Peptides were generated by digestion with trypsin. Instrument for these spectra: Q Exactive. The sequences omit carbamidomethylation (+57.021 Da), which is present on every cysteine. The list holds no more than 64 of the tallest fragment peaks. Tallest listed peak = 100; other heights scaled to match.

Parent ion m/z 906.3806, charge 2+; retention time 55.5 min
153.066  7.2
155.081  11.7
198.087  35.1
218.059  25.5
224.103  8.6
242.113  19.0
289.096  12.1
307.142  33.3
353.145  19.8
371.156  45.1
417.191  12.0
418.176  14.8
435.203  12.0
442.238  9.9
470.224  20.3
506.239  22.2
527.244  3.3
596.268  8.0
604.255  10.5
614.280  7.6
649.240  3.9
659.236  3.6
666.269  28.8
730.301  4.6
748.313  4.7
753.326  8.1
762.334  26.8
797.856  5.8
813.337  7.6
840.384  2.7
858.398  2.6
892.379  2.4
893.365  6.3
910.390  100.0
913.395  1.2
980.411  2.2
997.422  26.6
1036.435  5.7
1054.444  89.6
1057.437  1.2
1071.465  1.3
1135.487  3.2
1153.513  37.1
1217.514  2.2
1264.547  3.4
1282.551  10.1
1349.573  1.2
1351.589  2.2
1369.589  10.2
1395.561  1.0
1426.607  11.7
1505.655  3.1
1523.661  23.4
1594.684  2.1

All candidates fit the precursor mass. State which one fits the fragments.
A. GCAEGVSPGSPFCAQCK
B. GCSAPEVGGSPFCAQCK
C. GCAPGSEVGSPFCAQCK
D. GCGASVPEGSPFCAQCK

C, sequence GCAPGSEVGSPFCAQCK.

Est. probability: 0.99
Peak identities:
- internal PG, 155.081
- b2, 218.059
- internal PGS-H2O, 224.103
- internal PGS, 242.113
- b3, 289.096
- y2, 307.142
- internal PGSE, 371.156
- y3-H2O, 417.191
- y3-NH3, 418.176
- y3, 435.203
- internal PGSEV, 470.224
- y4, 506.239
- internal PGSEVG, 527.244
- internal PFCAQ, 604.255
- y5-NH3, 649.240
- y5, 666.269
- y14-H2O^2+, 753.326
- y14^2+, 762.334
- y15^2+, 797.856
- y6, 813.337
- y7-NH3, 893.365
- y7, 910.390
- y8, 997.422
- y9-H2O, 1036.435
- y9, 1054.444
- y10, 1153.513
- y11-H2O, 1264.547
- y11, 1282.551
- y12, 1369.589
- y13, 1426.607
- y14-H2O, 1505.655
- y14, 1523.661
- y15, 1594.684